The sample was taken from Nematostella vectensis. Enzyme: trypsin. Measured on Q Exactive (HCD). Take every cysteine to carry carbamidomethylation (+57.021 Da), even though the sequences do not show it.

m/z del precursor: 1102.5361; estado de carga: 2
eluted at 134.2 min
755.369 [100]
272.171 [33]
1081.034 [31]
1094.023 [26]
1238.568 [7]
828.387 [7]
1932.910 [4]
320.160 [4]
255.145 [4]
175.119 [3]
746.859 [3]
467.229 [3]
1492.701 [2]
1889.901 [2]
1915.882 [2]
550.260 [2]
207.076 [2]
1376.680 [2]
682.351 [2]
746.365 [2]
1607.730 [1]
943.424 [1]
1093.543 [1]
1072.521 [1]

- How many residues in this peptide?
  A total of 17 residues.

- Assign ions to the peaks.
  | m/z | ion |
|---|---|
| 175.119 | y1+ +R |
| 272.171 | y2+ +P |
| 828.387 | y6+ |
| 550.260 | y8++ +RD |
| 755.369 | y12++ |
| 207.076 | b1+ +[Carbamyl]-Y |
| 320.160 | b2+ +L |
| 467.229 | b3+ +F |
| 1376.680 | b11+ |
| 1932.910 | b15+ |
| 255.145 | y2-NH3+ |
| 1492.701 | y12-NH3+ |
| 746.365 | y12-H2O++ |
| 746.859 | y12-NH3++ |
| 1607.730 | y13-NH3+ |
| 1915.882 | b15-NH3+ |
| 1094.023 | p-NH3++ |
| 682.351 | internal PLAERD |

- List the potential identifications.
  [Carbamyl]-YLFIDPLAERDTYYEPR (fairly high)

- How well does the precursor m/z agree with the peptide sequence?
  The expected m/z is 1102.5366, making the error -0.4 ppm.

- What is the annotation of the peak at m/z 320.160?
  The peak at m/z 320.160 is assigned to b2+, which represents the first 2 residues (YL), charge 1+.

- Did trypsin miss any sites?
  Yes, 1: after R10.

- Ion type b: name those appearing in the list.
  b1, b2, b3, b11 and b15.